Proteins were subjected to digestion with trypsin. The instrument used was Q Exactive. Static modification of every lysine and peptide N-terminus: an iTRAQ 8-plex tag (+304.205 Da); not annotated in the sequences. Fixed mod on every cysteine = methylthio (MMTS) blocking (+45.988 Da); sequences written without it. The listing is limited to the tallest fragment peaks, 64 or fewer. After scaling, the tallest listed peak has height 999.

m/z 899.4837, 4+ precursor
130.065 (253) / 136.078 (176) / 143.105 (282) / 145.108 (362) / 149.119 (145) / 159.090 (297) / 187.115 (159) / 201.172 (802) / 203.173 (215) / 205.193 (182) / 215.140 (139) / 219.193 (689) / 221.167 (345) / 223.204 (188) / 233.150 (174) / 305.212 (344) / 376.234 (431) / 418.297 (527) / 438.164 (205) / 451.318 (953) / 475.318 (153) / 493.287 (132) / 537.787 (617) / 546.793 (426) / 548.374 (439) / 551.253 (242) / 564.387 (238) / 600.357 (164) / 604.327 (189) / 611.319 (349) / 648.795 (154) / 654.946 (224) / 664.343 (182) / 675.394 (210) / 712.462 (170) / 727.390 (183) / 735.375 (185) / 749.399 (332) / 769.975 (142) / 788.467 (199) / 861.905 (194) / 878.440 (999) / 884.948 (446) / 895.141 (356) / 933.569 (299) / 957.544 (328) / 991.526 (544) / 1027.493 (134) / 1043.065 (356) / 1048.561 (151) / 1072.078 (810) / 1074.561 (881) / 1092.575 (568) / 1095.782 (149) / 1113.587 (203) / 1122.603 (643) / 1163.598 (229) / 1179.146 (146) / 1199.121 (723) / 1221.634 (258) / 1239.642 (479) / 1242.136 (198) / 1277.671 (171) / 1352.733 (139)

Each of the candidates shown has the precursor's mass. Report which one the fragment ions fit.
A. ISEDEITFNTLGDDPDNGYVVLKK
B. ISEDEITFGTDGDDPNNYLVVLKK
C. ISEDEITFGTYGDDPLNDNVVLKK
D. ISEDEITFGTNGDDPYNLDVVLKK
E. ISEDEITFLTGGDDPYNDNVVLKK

It is E, ISEDEITFLTGGDDPYNDNVVLKK. b and y ions with a match: 8 for A, 8 for B, 10 for C, 8 for D and 12 for E.

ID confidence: secure, 99%
Fragment annotation: 136.08 is imm(Y); 305.21 is tag ion; 418.30 is b1; 451.32 is y1; 654.95 is y6^2; 712.46 is y7^2; 749.40 is b4; 878.44 is b5; 991.53 is b6; 1043.07 is y13^2; 1074.56 is b7-H2O; 1092.58 is b7; 1095.78 is y4; 1113.59 is y15-NH3^2; 1221.63 is b8-H2O; 1239.64 is b8; 1352.73 is b9